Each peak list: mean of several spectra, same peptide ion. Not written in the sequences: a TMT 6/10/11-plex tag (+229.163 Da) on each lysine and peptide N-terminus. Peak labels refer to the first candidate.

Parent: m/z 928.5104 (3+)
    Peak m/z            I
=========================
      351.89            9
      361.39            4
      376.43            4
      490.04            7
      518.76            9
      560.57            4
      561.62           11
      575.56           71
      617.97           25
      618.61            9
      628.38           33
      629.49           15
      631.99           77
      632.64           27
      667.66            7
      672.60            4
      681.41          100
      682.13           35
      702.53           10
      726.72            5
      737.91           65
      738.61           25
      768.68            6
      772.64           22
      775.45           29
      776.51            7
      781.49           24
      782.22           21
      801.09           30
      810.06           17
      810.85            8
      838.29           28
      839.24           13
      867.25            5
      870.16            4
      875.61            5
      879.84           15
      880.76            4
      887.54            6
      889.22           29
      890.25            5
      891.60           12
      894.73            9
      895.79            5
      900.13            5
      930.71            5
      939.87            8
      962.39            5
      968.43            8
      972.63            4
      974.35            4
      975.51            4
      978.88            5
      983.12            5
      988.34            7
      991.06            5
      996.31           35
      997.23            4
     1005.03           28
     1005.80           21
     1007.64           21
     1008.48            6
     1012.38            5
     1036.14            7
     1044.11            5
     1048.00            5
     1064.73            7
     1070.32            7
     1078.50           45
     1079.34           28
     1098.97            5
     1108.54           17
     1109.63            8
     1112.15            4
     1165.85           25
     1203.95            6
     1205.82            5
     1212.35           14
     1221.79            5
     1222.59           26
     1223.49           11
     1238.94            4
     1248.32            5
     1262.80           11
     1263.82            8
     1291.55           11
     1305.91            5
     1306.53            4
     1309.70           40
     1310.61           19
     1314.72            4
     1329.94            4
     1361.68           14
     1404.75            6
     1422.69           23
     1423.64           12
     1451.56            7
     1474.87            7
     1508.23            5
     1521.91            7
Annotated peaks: b2²⁺ (351.89); b6²⁺ (575.56); y6 (628.38); y6 isotope (629.49); b7²⁺ (631.99); b8²⁺ (681.41); b2 (702.53); b9²⁺ (737.91); y7 (775.45); y7 isotope (776.51); b10²⁺ (781.49); b11-H2O²⁺ (801.09); b11²⁺ (810.06); b13²⁺ (889.22); y18-H2O²⁺ (894.73); b15-H2O²⁺ (996.31); b15²⁺ (1005.03); y9 or a5 (1007.64); b16²⁺ (1078.50); y10 (1108.54); y10 isotope (1109.63); b19²⁺ (1212.35); y12 (1222.59); y12 isotope (1223.49); b7 (1262.80); b7 isotope (1263.82); y13 (1309.70); y13 isotope (1310.61); y14-H2O (1404.75); y14 (1422.69); y14 isotope (1423.64); b9 (1474.87); y15 (1521.91)
Interpretation: KDLYGNIVLSGGTTMFPGIADR
ID confidence: near certain, 99%
Elemental formula: C119[13C]8H205N29[15N]2O36S
Order not shown by the fragments: K1-D2, L3-N6, T14-M15, P17-I19, A20-R22

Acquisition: The analysed material came from Zea mays. Fragmentation was carried out by CID. Fragment tolerance: 0.5 m/z.